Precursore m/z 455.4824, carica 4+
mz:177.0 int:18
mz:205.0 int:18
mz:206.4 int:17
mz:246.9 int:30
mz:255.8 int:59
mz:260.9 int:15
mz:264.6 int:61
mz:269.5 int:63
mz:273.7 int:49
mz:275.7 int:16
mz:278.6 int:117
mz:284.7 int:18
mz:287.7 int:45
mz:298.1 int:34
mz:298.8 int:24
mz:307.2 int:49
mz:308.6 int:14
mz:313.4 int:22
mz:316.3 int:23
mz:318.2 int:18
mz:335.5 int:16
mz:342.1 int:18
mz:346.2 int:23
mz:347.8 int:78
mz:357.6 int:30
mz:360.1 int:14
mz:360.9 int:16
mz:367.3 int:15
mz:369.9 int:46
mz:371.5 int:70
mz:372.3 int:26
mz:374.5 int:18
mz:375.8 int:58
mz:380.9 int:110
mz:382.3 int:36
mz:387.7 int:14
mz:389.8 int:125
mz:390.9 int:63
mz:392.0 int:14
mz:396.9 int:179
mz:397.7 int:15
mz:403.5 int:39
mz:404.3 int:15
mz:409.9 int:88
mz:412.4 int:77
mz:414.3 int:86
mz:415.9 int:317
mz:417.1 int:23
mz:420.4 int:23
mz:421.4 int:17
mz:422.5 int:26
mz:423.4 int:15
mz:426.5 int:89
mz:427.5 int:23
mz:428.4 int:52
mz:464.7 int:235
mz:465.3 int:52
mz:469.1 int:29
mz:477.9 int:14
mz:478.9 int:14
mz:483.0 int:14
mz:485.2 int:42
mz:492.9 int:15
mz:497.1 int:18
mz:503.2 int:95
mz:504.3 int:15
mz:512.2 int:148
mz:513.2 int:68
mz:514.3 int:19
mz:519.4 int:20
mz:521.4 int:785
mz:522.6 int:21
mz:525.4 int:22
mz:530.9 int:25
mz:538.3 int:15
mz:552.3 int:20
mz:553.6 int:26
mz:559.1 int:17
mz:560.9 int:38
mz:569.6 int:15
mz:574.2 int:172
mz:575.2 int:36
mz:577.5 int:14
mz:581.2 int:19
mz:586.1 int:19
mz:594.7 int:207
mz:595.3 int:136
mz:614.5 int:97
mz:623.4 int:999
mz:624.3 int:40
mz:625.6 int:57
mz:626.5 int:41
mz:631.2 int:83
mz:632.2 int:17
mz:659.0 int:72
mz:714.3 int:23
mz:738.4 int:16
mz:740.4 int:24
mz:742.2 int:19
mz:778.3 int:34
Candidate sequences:
#1 DRGSSAGFLTLHN[Deamidated]AFPK (good)
PTMs: deamidation on N13
Precursor error: -3.0 ppm
Matched intensity: 55%
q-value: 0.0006
Measured neutral mass: 1817.900 Da
Peak labels:
- 714.3: y6+
- 414.3: y7++
- 464.7: y8++
- 521.4: y9++
- 594.7: y10++
- 396.9: y10+++
- 623.4: y11++
- 503.2: b5+
- 574.2: b6+
- 631.2: b7+
- 778.3: b8+
- 389.8: b8++
- 512.2: y9-H2O++
- 415.9: y11+++ or b4+
- 504.3: b5+ M+1
- 575.2: b6+ M+1
- 632.2: b7+ M+1

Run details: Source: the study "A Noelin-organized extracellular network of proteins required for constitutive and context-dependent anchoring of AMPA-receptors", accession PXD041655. Species in the dataset: Mus musculus and Rattus norvegicus. Conditions of this sample: method: Orbitrap Elite, nanoLC-MS/MS, CID top-10, positive; genotype: Noelin-1/2/3 triple knockout; treatment: affinity purification with anti-GluA1-4 antibody mix. Enzyme used for proteolysis: trypsin. The fragmentation method was CID. Fragment masses are of low resolution, good to about 0.5 m/z.